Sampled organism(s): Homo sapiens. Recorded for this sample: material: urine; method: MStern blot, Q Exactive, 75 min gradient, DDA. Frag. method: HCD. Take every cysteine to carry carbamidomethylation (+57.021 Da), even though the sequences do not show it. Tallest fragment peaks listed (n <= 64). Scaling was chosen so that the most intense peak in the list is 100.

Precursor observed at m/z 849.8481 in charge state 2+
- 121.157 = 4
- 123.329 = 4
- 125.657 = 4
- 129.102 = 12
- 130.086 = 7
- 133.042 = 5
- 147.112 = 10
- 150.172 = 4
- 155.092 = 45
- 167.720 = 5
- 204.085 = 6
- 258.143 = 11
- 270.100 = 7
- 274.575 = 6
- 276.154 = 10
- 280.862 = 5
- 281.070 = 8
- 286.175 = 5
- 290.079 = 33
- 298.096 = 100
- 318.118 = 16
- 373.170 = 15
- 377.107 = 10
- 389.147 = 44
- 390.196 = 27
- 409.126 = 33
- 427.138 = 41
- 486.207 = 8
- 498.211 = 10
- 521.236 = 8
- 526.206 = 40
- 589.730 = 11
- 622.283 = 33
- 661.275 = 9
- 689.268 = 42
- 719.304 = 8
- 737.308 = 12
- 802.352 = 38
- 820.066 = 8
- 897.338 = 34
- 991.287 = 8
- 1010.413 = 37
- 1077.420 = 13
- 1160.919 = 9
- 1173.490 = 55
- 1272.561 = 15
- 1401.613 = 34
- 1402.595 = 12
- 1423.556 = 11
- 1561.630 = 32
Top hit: HCEVYLCDTMNEK - 99%
Formula: C69H107N19O25S3
Calculated mass: 1697.6848 Da
Intensity explained: 83%
Backbone bonds with an ion: 12 of 12
Protein match: Uromodulin (UMOD, P07911)
Protein positions: 565-577
Observed mass: 1697.682 Da
Residues whose order the peaks leave open: none
Identified fragments:
b2	298.096
y9	1173.490
CEV internal	389.147
b5	689.268
b3	427.138
b4	526.206
b6	802.352
y8	1010.413
y7	897.338
y11	1401.613
b3-H2O	409.126
CE internal	290.079
y5	622.283
y12	1561.630
y3	390.196
y10	1272.561
y3-NH3	373.170
b8	1077.420
y1-H2O	129.102
y6	737.308
y2-H2O	258.143
b11	1423.556
b9²⁺	589.730
y2	276.154
a4	498.211
y1	147.112
a5	661.275
y4	521.236
y6-H2O	719.304
a2	270.100
y1-NH3	130.086
imm. C(cam)	133.042